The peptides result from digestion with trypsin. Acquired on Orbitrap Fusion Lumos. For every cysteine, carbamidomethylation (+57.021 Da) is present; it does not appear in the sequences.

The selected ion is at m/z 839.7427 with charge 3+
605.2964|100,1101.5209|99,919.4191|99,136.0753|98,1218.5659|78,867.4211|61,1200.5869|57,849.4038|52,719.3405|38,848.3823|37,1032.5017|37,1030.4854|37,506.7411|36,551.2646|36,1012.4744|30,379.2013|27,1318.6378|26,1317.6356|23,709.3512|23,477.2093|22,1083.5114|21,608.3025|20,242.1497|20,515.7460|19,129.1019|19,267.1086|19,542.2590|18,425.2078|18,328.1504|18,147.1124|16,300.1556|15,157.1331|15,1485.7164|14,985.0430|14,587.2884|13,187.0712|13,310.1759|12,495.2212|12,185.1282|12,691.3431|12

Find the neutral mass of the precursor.
2516.206 Da = 3 × (m/z − 1.00728).

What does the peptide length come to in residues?
Residue count: 23.

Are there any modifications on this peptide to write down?
Nope.

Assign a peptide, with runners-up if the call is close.
EHIDLTGTYAVVGEIAENPETMK
Probability correct: 0.99

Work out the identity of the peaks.
147.11 y1, 379.20 y3, 605.30 y5, 719.34 y6, 848.38 y7, 919.42 y8, 1032.50 y9, 1218.57 y11, 1317.64 y12, 267.11 b2, 495.22 b4, 608.30 b5, 709.35 b6, 867.42 b8, 1030.49 b9, 515.75 b9(2+), 1101.52 b10, 551.26 b10(2+), 1200.59 b11, 1485.72 b14, 129.10 y1-18, 587.29 y5-18, 477.21 b4-18, 691.34 b6-18, 849.40 b8-18, 425.21 b8-18(2+), 1012.47 b9-18, 506.74 b9-18(2+), 1083.51 b10-18, 542.26 b10-18(2+), 157.13 internal-IA-28, 185.13 internal-IA, 187.07 internal-GE, 300.16 internal-GEI, 328.15 internal-PET, 136.08 imm(Y), 1318.64 y12 M+1

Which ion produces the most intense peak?
The ion observed at m/z 605.2964 is y5. It represents the last 5 residues (PETMK), charge 1+.

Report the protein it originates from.
Osmotically inducible protein C (CTM50_02405, A0A2D3NL91), residues 65 to 87 (not unique: other genes encoding it, 2).

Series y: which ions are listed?
y1, y3, y5, y6, y7, y8, y9, y11 and y12.

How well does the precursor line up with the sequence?
That is an error of -1.7 ppm, since the calculated m/z is 839.7441.